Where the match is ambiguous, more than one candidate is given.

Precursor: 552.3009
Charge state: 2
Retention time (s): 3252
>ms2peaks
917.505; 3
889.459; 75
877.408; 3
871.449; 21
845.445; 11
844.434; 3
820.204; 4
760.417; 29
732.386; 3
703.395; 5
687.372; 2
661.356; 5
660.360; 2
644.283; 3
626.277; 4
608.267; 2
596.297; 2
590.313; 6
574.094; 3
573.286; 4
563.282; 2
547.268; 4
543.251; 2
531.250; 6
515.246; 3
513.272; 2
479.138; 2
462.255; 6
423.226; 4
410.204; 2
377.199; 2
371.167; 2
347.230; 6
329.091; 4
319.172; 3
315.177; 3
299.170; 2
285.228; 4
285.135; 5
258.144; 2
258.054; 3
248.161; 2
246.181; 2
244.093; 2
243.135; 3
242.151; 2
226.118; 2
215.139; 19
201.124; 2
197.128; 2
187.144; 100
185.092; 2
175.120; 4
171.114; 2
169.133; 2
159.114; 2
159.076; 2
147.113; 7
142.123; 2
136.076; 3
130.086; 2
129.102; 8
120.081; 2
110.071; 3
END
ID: TIEGLQDTVK (confident)
Matched intensity: 70% | Bonds covered: 8 of 9 | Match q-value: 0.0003 | From protein: Kinesin motor domain-containing protein (g.34699, A0A1B6G7M4) | Precursor neutral mass: 1102.587 Da | Order not fixed by the main ion series: T1-I2
Ion assignments: [(147.113, "y1"), (246.181, "y2"), (347.230, "y3"), (462.255, "y4"), (590.313, "y5"), (703.395, "y6"), (760.417, "y7"), (889.459, "y8"), (215.139, "b2"), (129.102, "y1-18"), (130.086, "y1-17"), (573.286, "y5-17"), (871.449, "y8-18"), (197.128, "b2-18"), (187.144, "a2"), (171.114, "GL internal"), (201.124, "TV internal"), (242.151, "LQ internal"), (243.135, "IE internal"), (244.093, "QD internal"), (299.170, "GLQ internal")]

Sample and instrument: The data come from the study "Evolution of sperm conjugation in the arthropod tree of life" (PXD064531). For digestion, trypsin was used. Data acquired on Orbitrap Fusion Lumos.